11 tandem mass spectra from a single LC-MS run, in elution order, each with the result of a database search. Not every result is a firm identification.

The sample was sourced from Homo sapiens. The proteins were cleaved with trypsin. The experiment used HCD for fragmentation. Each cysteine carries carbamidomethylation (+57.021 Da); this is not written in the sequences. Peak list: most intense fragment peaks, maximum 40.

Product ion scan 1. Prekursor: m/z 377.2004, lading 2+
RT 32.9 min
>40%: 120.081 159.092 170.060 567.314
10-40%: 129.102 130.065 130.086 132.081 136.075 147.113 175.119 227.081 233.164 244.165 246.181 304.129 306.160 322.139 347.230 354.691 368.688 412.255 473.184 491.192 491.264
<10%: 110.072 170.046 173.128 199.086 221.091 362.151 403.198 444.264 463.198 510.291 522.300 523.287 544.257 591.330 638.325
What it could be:
1. WGYTVK	almost certain
Molecular formula: C37H52N8O9
Neutral mass: 752.386 Da
Order not shown by the fragments: none
Peaks accounted for:
| m/z | ion |
|---|---|
| 147.113 | y1 |
| 246.181 | y2 |
| 347.230 | y3 |
| 510.291 | y4 |
| 567.314 | y5 |
| 129.102 | y1-H2O |
| 130.086 | y1-NH3 |
| 368.688 | parent-NH3^2 |
| 304.129 | int(GYT-H2O) |
| 322.139 | int(GYT) |
| 136.075 | imm. Y |
| 159.092 | imm. W |

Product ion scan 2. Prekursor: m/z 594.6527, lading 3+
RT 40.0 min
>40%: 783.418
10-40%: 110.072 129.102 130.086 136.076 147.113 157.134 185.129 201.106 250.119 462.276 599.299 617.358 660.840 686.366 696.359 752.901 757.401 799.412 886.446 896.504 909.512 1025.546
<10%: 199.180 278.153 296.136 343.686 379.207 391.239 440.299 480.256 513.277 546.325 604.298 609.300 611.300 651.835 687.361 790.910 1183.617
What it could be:
1. AIVRPMDIQ(deam)ASHALMK	almost certain
Molecular formula: C77H132N22O22S2
Neutral mass: 1780.936 Da
Order not shown by the fragments: A1-I2, V3-R4, P5-D7
Peaks accounted for:
| m/z | ion |
|---|---|
| 147.113 | y1 |
| 278.153 | y2 |
| 391.239 | y3 |
| 462.276 | y4 |
| 686.366 | y6 |
| 343.686 | y6^2 |
| 757.401 | y7 |
| 379.207 | y7^2 |
| 886.446 | y8 |
| 799.412 | y14^2 |
| 185.129 | b2 |
| 440.299 | b4 |
| 783.418 | b7 |
| 896.504 | b8 |
| 1025.546 | b9 |
| 513.277 | b9^2 |
| 1183.617 | b11 |
| 660.840 | b12^2 |
| 696.359 | b13^2 |
| 752.901 | b14^2 |
| 129.102 | y1-H2O |
| 130.086 | y1-NH3 |
| 651.835 | b12-H2O^2 |
| 157.134 | a2 |
| 296.136 | int(ASH) |
| 110.072 | imm. H |

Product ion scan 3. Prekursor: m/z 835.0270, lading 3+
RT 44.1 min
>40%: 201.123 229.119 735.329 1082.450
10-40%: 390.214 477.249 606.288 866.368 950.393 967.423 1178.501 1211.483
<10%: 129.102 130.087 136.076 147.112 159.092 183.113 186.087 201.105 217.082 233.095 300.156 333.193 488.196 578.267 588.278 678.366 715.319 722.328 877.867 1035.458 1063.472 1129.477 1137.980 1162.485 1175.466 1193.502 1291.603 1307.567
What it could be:
1. DIANYNKEDDIEDTMEESGWK as its M+1 isotope	highly likely
Molecular formula: C105H156N26O43S
Neutral mass: 2502.059 Da (M+1 peak)
Order not shown by the fragments: D1-I2, N4-D9
Peaks accounted for:
| m/z | ion |
|---|---|
| 147.112 | y1 |
| 333.193 | y2 |
| 390.214 | y3 |
| 477.249 | y4 |
| 606.288 | y5 |
| 735.329 | y6 |
| 866.368 | y7 |
| 967.423 | y8 |
| 1082.450 | y9 |
| 1211.483 | y10 |
| 229.119 | b2 |
| 300.156 | b3 |
| 1063.472 | b9 |
| 1178.501 | b10 |
| 129.102 | y1-H2O |
| 130.087 | y1-NH3 |
| 588.278 | y5-H2O |
| 950.393 | y8-NH3 |
| 1307.567 | y11-NH3 |
| 201.123 | a2 |
| 186.087 | int(AN) |
| 217.082 | int(DT) |
| 233.095 | int(TM) |
| 488.196 | int(KEDD) |
| 136.076 | imm. Y |
| 159.092 | imm. W |

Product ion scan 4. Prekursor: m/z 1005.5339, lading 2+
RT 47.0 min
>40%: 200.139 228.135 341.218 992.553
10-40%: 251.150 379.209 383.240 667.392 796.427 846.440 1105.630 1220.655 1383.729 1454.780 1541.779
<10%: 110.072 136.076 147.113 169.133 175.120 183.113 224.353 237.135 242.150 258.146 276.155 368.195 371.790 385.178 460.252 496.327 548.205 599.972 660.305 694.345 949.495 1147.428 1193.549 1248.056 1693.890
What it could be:
1. NLIQSAYN(deam)LPVEGNIHVK	almost certain
Molecular formula: C90H144N24O28
Neutral mass: 2009.053 Da
Order not shown by the fragments: N1-L2, P10-V11, G13-N14, H16-V17
Peaks accounted for:
| m/z | ion |
|---|---|
| 147.113 | y1 |
| 383.240 | y3 |
| 496.327 | y4 |
| 667.392 | y6 |
| 796.427 | y7 |
| 992.553 | y9 |
| 1105.630 | y10 |
| 1220.655 | y11 |
| 1383.729 | y12 |
| 1454.780 | y13 |
| 1541.779 | y14 |
| 228.135 | b2 |
| 341.218 | b3 |
| 200.139 | a2 |
| 237.135 | int(HV) |
| 242.150 | int(IQ) |
| 251.150 | int(IH) |
| 110.072 | imm. H |
| 136.076 | imm. Y |

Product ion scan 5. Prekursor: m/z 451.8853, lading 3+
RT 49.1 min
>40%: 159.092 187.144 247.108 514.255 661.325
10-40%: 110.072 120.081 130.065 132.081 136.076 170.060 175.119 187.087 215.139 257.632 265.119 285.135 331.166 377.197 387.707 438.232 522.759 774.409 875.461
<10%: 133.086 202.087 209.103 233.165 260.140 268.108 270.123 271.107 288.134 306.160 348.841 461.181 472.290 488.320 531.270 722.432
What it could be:
1. EYWTIFHAMR	almost certain
Molecular formula: C64H88N16O15S
Neutral mass: 1352.634 Da
Order not shown by the fragments: E1-Y2
Peaks accounted for:
| m/z | ion |
|---|---|
| 175.119 | y1 |
| 306.160 | y2 |
| 377.197 | y3 |
| 514.255 | y4 |
| 257.632 | y4^2 |
| 661.325 | y5 |
| 331.166 | y5^2 |
| 774.409 | y6 |
| 387.707 | y6^2 |
| 875.461 | y7 |
| 438.232 | y7^2 |
| 531.270 | y8^2 |
| 522.759 | y8-NH3^2 |
| 461.181 | b3-H2O |
| 265.119 | a2 |
| 187.144 | int(TI-CO) |
| 209.103 | int(HA) |
| 215.139 | int(TI) |
| 260.140 | int(WT-CO) |
| 270.123 | int(WT-H2O) |
| 285.135 | int(FH) |
| 288.134 | int(WT) |
| 110.072 | imm. H |
| 120.081 | imm. F |
| 136.076 | imm. Y |
| 159.092 | imm. W |

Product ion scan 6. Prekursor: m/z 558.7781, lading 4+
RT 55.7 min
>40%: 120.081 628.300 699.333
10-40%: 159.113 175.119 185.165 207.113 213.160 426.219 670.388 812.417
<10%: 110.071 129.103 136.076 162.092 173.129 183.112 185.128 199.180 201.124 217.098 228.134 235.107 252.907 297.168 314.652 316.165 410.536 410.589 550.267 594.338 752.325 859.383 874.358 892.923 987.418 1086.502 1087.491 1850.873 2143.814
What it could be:
1. FSVLNSQHMFEVLAAMNHR as its M+1 isotope	highly likely
Molecular formula: C98H151N29O27S2
Neutral mass: 2231.083 Da (M+1 peak)
Order not shown by the fragments: F1-S2, V3-L4, N5-V12, A15-M16, N17-H18
Peaks accounted for:
| m/z | ion |
|---|---|
| 175.119 | y1 |
| 426.219 | y3 |
| 628.300 | y5 |
| 314.652 | y5^2 |
| 699.333 | y6 |
| 812.417 | y7 |
| 892.923 | y15^2 |
| 235.107 | b2 |
| 217.098 | b2-H2O |
| 316.165 | b3-H2O |
| 207.113 | a2 |
| 185.128 | int(LA) |
| 185.165 | int(VL-CO) |
| 213.160 | int(VL) |
| 228.134 | int(LN) |
| 110.071 | imm. H |
| 120.081 | imm. F |

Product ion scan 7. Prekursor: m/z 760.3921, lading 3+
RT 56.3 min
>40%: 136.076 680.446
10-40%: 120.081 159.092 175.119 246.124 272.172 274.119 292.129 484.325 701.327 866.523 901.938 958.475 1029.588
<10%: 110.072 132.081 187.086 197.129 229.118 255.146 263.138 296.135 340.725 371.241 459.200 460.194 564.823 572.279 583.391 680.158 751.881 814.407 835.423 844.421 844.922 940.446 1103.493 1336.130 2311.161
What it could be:
1. SAHYIELGSYQYWPVLVPR as its M+1 isotope	more likely than not
2. SAHYIELGSYQ(deam)YWPVLVPR	less likely
Neutral mass: 2278.154 Da (M+1 peak)
Peaks accounted for (top candidate):
| m/z | ion |
|---|---|
| 175.119 | y1 |
| 272.172 | y2 |
| 371.241 | y3 |
| 484.325 | y4 |
| 583.391 | y5 |
| 680.446 | y6 |
| 340.725 | y6^2 |
| 866.523 | y7 |
| 1029.588 | y8 |
| 296.135 | b3 |
| 459.200 | b4 |
| 572.279 | b5 |
| 701.327 | b6 |
| 814.407 | b7 |
| 958.475 | b9 |
| 255.146 | y2-NH3 |
| 940.446 | b9-H2O |
| 197.129 | int(PV) |
| 292.129 | int(YQ) |
| 110.072 | imm. H |
| 136.076 | imm. Y |
| 159.092 | imm. W |

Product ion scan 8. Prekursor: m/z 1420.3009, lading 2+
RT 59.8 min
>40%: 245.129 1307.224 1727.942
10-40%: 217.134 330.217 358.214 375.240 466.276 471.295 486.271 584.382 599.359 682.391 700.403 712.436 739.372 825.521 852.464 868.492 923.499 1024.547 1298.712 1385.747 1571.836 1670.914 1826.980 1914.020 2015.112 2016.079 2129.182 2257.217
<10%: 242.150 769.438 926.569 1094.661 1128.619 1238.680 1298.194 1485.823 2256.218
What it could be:
1. LIPFIQLTSVGVSVFTLTALSADRYK	almost certain
Molecular formula: C133H215N31O37
Neutral mass: 2838.587 Da
Order not shown by the fragments: P3-F4, S13-V14, T16-L17, S21-D23, R24-K26
Peaks accounted for:
| m/z | ion |
|---|---|
| 466.276 | y3 |
| 739.372 | y6 |
| 852.464 | y7 |
| 923.499 | y8 |
| 1024.547 | y9 |
| 1238.680 | y11 |
| 1385.747 | y12 |
| 1571.836 | y14 |
| 1670.914 | y15 |
| 1727.942 | y16 |
| 1826.980 | y17 |
| 1914.020 | y18 |
| 2015.112 | y19 |
| 2256.218 | y21 |
| 1128.619 | y21^2 |
| 1307.224 | y24^2 |
| 471.295 | b4 |
| 584.382 | b5 |
| 712.436 | b6 |
| 825.521 | b7 |
| 926.569 | b8 |
| 1298.194 | y24-H2O^2 |
| 1298.712 | y24-NH3^2 |
| 1094.661 | b10-H2O |
| 217.134 | int(PF-CO) |
| 242.150 | int(IQ) |
| 245.129 | int(PF) |
| 358.214 | int(IPF) |
| 486.271 | int(PFIQ) |
| 599.359 | int(PFIQL) |
| 700.403 | int(PFIQLT) |
| 2257.217 | y21 iso1 |

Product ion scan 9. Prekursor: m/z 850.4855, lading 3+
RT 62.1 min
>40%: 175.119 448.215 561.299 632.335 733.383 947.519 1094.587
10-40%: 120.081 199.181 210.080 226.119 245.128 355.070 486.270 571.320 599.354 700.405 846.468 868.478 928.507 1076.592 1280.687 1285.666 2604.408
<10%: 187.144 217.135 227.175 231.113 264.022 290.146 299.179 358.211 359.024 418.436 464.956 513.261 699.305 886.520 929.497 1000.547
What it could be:
1. LIPFIQLTSVGVSVFTLTALSADR as its M+1 isotope	highly likely
Molecular formula: C118H194N28O34
Neutral mass: 2548.435 Da (M+1 peak)
Order not shown by the fragments: P3-V12, S13-V14, S21-A22
Peaks accounted for:
| m/z | ion |
|---|---|
| 175.119 | y1 |
| 290.146 | y2 |
| 448.215 | y4 |
| 561.299 | y5 |
| 632.335 | y6 |
| 733.383 | y7 |
| 846.468 | y8 |
| 947.519 | y9 |
| 1094.587 | y10 |
| 1280.687 | y12 |
| 227.175 | b2 |
| 929.497 | y9-H2O |
| 199.181 | a2 |
| 217.135 | int(PF-CO) |
| 245.128 | int(PF) |
| 358.211 | int(IPF) |
| 486.270 | int(PFIQ) |
| 599.354 | int(PFIQL) |
| 700.405 | int(PFIQLT) |
| 120.081 | imm. F |

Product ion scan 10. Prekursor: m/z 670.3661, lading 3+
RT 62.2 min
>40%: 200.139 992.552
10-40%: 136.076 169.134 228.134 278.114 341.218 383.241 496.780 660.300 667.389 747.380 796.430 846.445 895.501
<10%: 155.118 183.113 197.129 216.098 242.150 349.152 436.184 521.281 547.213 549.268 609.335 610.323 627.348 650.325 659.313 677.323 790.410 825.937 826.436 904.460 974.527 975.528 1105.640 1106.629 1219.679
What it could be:
1. NLIQSAYNLPVEGNIHVK	almost certain
Molecular formula: C90H145N25O27
Neutral mass: 2008.076 Da
Order not shown by the fragments: N1-L2, Q4-A6, G13-I15, H16-K18
Peaks accounted for:
| m/z | ion |
|---|---|
| 383.241 | y3 |
| 667.389 | y6 |
| 796.430 | y7 |
| 895.501 | y8 |
| 992.552 | y9 |
| 496.780 | y9^2 |
| 1105.640 | y10 |
| 1219.679 | y11 |
| 228.134 | b2 |
| 341.218 | b3 |
| 627.348 | b6 |
| 790.410 | b7 |
| 904.460 | b8 |
| 975.528 | y9-NH3 |
| 825.937 | y15-H2O^2 |
| 609.335 | b6-H2O |
| 610.323 | b6-NH3 |
| 200.139 | a2 |
| 169.134 | int(PV-CO) |
| 197.129 | int(PV) |
| 216.098 | int(QS) |
| 242.150 | int(IQ) |
| 278.114 | int(YN) |
| 349.152 | int(AYN) |
| 436.184 | int(SAYN) |
| 136.076 | imm. Y |
| 826.436 | y15-H2O^2 iso1 |

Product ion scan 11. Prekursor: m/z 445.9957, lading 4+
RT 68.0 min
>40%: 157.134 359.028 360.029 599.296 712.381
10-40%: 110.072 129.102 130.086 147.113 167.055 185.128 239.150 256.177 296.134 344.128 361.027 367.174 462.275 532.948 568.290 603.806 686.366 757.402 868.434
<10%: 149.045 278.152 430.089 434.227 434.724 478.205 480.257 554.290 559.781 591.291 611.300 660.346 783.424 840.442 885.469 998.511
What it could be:
1. AIVRPMDIQASHALMK	almost certain
Molecular formula: C77H133N23O21S2
Neutral mass: 1779.954 Da
Order not shown by the fragments: A1-I2, V3-D7, S11-H12, A13-L14
Peaks accounted for:
| m/z | ion |
|---|---|
| 147.113 | y1 |
| 278.152 | y2 |
| 462.275 | y4 |
| 686.366 | y6 |
| 757.402 | y7 |
| 885.469 | y8 |
| 532.948 | y14^3 |
| 185.128 | b2 |
| 783.424 | b7 |
| 660.346 | b12^2 |
| 129.102 | y1-H2O |
| 130.086 | y1-NH3 |
| 868.434 | y8-NH3 |
| 434.227 | y8-H2O^2 |
| 434.724 | y8-NH3^2 |
| 157.134 | a2 |
| 296.134 | int(ASH) |
| 344.128 | int(PMD) |
| 367.174 | int(ASHA) |
| 110.072 | imm. H |